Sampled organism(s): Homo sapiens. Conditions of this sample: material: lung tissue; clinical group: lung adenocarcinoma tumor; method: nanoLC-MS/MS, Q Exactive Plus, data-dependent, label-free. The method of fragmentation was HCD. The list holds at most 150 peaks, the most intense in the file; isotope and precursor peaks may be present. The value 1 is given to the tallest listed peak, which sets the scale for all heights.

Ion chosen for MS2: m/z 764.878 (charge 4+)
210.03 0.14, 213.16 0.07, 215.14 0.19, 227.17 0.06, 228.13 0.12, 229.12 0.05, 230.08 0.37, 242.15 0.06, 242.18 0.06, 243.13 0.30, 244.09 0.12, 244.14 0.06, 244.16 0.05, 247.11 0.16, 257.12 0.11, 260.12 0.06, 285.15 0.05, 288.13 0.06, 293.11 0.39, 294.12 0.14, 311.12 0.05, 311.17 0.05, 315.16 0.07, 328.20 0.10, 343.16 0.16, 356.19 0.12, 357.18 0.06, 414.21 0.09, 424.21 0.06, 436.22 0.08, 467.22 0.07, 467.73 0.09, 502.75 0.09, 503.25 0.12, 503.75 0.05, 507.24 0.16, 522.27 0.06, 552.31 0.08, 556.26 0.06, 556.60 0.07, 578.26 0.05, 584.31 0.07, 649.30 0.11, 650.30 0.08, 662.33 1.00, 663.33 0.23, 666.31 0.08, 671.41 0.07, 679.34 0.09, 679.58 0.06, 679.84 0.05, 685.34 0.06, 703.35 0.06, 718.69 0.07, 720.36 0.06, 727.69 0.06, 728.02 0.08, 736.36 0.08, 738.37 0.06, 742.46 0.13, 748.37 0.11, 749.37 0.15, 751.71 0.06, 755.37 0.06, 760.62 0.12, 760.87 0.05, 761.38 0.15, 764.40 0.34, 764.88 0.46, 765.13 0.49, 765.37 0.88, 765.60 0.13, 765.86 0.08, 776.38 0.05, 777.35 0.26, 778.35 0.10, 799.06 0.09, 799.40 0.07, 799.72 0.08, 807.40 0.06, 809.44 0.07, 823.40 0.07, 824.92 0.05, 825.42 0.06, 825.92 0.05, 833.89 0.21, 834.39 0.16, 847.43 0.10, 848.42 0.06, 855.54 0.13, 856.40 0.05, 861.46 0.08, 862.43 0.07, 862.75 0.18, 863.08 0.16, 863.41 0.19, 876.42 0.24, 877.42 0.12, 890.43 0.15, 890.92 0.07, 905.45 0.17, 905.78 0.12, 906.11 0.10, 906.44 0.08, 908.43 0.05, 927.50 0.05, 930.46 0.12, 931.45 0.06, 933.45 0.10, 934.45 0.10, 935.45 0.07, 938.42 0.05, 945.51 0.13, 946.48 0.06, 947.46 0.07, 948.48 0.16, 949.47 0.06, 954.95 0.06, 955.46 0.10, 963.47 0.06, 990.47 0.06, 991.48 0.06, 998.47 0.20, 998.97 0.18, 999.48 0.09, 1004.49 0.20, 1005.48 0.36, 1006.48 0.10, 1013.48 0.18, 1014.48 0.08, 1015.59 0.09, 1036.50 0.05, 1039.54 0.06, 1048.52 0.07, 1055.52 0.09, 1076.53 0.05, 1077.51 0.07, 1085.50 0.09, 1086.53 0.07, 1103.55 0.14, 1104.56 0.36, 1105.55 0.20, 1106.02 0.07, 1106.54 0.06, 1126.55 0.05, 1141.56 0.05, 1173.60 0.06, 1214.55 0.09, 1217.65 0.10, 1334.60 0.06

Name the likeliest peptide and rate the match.
DNLKGTFATLSELHC[Carbamidomethyl]DKLHVDPENFR
Match confidence: near certain, 99%

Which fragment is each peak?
[(230.08, "b2"), (315.16, "b6++"), (343.16, "b3"), (436.22, "y3"), (467.22, "int(SELH)"), (507.24, "y8++"), (522.27, "b10-H2O++"), (556.26, "y13+++"), (556.60, "y13+++ M+1"), (662.33, "y5"), (663.33, "y5 M+1"), (679.34, "y23++++"), (685.34, "y11++"), (727.69, "b19+++"), (728.02, "b19+++ M+1"), (760.62, "precursor-NH3++++"), (760.87, "precursor-NH3++++ M+1"), (764.88, "precursor++++"), (765.13, "precursor++++ M+1"), (776.38, "b7"), (777.35, "y6"), (778.35, "y6 M+1"), (799.06, "b21+++"), (833.89, "y13++"), (834.39, "y13++ M+1"), (847.43, "b8"), (848.42, "b8 M+1"), (862.75, "y22+++"), (863.08, "y22+++ M+1"), (863.41, "y22+++ M+2"), (876.42, "y7"), (877.42, "y7 M+1"), (890.43, "y14++"), (905.45, "y23+++"), (905.78, "y23+++ M+1"), (906.11, "y23+++ M+2"), (930.46, "b9-H2O"), (948.48, "b9"), (954.95, "y15++"), (998.47, "y16++"), (998.97, "y16++ M+1"), (999.48, "y16++ M+2"), (1013.48, "y8"), (1014.48, "y8 M+1"), (1126.55, "y9")]